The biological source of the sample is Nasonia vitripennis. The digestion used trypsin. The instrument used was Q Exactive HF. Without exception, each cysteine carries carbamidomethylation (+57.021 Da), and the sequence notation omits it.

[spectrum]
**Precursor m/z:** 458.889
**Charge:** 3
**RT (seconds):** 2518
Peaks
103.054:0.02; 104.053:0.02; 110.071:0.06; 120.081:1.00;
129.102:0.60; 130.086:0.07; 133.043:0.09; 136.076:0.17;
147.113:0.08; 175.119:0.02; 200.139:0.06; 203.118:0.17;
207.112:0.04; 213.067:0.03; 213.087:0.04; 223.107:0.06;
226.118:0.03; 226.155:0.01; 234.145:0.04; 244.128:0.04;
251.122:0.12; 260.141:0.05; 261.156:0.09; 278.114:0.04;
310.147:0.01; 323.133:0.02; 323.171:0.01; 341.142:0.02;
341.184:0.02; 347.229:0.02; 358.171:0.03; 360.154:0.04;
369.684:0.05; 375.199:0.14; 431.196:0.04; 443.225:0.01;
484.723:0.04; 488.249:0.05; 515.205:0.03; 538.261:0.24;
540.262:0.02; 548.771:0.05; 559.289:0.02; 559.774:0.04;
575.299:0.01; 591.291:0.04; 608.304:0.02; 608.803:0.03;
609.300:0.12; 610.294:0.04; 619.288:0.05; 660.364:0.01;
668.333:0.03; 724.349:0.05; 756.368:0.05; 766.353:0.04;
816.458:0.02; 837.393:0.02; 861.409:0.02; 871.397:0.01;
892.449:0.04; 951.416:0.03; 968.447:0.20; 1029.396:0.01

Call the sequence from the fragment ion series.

A neutral mass of 1373.645 Da follows from the precursor at m/z 458.889 with charge 3+.

y ions, from the C-terminus, starting at water plus a proton (19.018):
y1 147.113: +128.095 = K
y2 261.156: +114.043 = N
y3 375.199: +114.043 = N
y4 538.261: +163.062 = Y
y5 609.300: +71.039 = A
y6 756.368: +147.068 = F
y7 871.397: +115.029 = D
y8 968.447: +97.050 = P
MH+ exceeds the last y ion by 406.21, corresponding to a gap (residues unknown)

For the b series, read from the N-terminus and start from a proton (1.007):
b 619.288: +618.281 = a gap (residues unknown)
b 766.353: +147.065 = F
b 837.393: +71.040 = A

What the steps support is <gap 406.21>PDFAYNNK; they leave the rest open.

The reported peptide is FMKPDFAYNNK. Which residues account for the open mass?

406.21: FMK, 406.204 by calculation
Total: 1373.644 Da calculated, 1373.645 Da from the precursor.

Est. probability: 99%
Labelled peaks:
| m/z | ion |
|---|---|
| 104.053 | imm. M |
| 120.081 | imm. F |
| 129.102 | y1-18 |
| 130.086 | y1-17 |
| 136.076 | imm. Y |
| 147.113 | y1 |
| 213.087 | int(PD) |
| 226.155 | int(KP) |
| 244.128 | y2-17 |
| 251.122 | a2 |
| 260.141 | int(MK) |
| 261.156 | y2 |
| 278.114 | int(YN) |
| 310.147 | b5^2+ |
| 341.184 | int(KPD) |
| 358.171 | y3-17 |
| 360.154 | int(PDF) |
| 375.199 | y3 |
| 484.723 | y8^2+ |
| 488.249 | int(KPDF) |
| 538.261 | y4 |
| 540.262 | y9-17^2+ |
| 548.771 | y9^2+ |
| 591.291 | a5 |
| 609.300 | y5 |
| 619.288 | b5 |
| 756.368 | y6 |
| 766.353 | b6 |
| 837.393 | b7 |
| 871.397 | y7 |
| 951.416 | y8-17 |
| 968.447 | y8 |